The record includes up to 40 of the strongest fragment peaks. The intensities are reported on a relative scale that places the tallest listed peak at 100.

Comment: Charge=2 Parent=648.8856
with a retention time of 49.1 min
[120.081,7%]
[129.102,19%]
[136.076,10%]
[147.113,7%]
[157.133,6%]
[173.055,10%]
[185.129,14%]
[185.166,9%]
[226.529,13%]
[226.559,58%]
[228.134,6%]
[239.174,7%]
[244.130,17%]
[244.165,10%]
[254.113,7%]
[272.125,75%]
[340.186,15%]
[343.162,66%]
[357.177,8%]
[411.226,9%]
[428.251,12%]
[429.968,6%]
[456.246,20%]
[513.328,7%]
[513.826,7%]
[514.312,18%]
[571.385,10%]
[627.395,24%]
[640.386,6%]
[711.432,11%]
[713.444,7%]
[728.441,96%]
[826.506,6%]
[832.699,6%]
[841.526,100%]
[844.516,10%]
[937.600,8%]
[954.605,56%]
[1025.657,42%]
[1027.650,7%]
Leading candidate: DGVALITLNRPK
Estimated confidence: confident, 99%
Also possible: n/a
Formula: C57H101N17O17
Matched intensity: 74%
Bonds covered: 9 of 11
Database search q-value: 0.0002
From protein: Probable enoyl-CoA hydratase, mitochondrial (FOMPIDRAFT_1026546, S8F3B0)
Order not shown by the fragments: D1-G2, N9-R10
Fragment matches: y1-H2O (129.102), y1 (147.113), internal AL-CO (157.133), b2 (173.055), internal AL (185.129), internal LN (228.134), a3 (244.130), y2 (244.165), b3-H2O (254.113), b3 (272.125), b4 (343.162), a5 (428.251), b5 (456.246), y9 2+ (513.328), y9 2+ iso1 (513.826), y4 (514.312), y5 (627.395), y6 (728.441), y7 (841.526), y8 (954.605), y9 (1025.657)

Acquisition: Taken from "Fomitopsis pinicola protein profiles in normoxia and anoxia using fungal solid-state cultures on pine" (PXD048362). Source organism: Fomitopsis pinicola. Peptides were generated by digestion with trypsin. Data were collected on Orbitrap Exploris 480.